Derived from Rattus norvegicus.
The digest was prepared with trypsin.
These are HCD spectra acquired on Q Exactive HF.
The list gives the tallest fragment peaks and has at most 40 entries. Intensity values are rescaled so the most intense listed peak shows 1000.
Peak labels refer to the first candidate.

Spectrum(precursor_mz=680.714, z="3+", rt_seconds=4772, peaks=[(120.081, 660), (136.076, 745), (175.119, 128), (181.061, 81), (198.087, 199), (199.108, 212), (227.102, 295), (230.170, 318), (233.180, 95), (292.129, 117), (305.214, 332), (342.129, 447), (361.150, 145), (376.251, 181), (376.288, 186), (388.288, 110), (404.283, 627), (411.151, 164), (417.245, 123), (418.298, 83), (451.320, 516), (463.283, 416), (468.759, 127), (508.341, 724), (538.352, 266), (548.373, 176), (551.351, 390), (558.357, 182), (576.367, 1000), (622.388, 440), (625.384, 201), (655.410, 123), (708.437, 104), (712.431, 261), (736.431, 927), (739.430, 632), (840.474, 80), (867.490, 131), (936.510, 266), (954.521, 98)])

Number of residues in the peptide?
13 residues.

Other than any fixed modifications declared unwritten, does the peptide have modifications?
Yes, the peptide carries a TMTpro tag on the N-terminus and a TMTpro tag on K13.

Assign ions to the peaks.
576.37 b3
136.08 Imm-Y
120.08 Imm-F
739.43 b4
451.32 y1
463.28 b2
305.21 tag ion
936.51 b6-18
538.35 y2
625.38 y3
558.36 b3-18
376.25 b1
548.37 a3
867.49 b5
292.13 internal YQ
954.52 b6
840.47 y5

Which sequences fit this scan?
(+304.21)-ASIYQSVFTNSSK(+304.21) [99%]